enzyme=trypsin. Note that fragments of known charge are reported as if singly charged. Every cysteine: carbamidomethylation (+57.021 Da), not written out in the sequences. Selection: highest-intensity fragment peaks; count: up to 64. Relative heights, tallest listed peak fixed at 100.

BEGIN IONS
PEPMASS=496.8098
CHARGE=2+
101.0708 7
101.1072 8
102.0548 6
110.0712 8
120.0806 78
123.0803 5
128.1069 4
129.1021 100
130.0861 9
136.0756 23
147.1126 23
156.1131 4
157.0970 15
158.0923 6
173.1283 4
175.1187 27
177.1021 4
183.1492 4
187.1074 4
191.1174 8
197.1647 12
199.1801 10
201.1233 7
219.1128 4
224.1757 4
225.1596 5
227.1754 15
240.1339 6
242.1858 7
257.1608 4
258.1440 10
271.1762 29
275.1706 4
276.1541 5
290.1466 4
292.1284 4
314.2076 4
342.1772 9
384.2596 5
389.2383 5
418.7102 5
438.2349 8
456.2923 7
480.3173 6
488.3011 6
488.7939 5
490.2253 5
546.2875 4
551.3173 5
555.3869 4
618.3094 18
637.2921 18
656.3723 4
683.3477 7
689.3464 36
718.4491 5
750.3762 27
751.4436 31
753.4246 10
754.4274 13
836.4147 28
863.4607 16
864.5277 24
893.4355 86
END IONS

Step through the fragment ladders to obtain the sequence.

The precursor appears at m/z 496.8098 with charge 2+; its neutral mass is 991.605 Da.

The y series goes from the C-terminus, and its starting value is water plus a proton (19.018):
y1 147.1126: +128.0948 = K
y2 275.1706: +128.0580 = Q
y3 438.2349: +163.0643 = Y
y4 551.3173: +113.0824 = L/I
y? 864.5277: +313.2104 = an unread stretch
From the final y ion to the full peptide (MH+): 128.08 = K

b-ion series, N-terminus onward, starting at 1.007 (a proton):
b2 242.1858: +241.1785 = a gap that fits K + L/I (order open)
b? 555.3869: +313.2011 = an unread stretch
b? 718.4491: +163.0622 = Y
Between the last b ion and the whole peptide (MH+ - H2O): 256.15 = a gap that fits K + Q (order open)

The complement of y 864.5277 lies 113.09 from b 242.1858: L/I
The complement of y 551.3173 lies 200.12 from b 242.1858: a gap that fits L/I + S, or T + V (order open)

Result: KL<200.12>LYQK, incomplete where a mass is shown. Each L may be isoleucine.

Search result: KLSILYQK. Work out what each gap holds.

200.12 = SI (calculated 200.116)
Peptide mass: 991.607 Da (calculated).

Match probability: 99%
Assignments: Q immonium = 101.0708, a1 = 101.1072, y1-H2O = 129.1021, y1-NH3 = 130.0861, Y immonium = 136.0756, y1 = 147.1126, b2-H2O = 224.1757, b2-NH3 = 225.1596, b2 = 242.1858, y2-H2O = 257.1608, y2-NH3 = 258.1440, y2 = 275.1706, y3 = 438.2349, p-NH3++ = 488.3011, y4 = 551.3173, b5 = 555.3869, b6 = 718.4491, y7 = 864.5277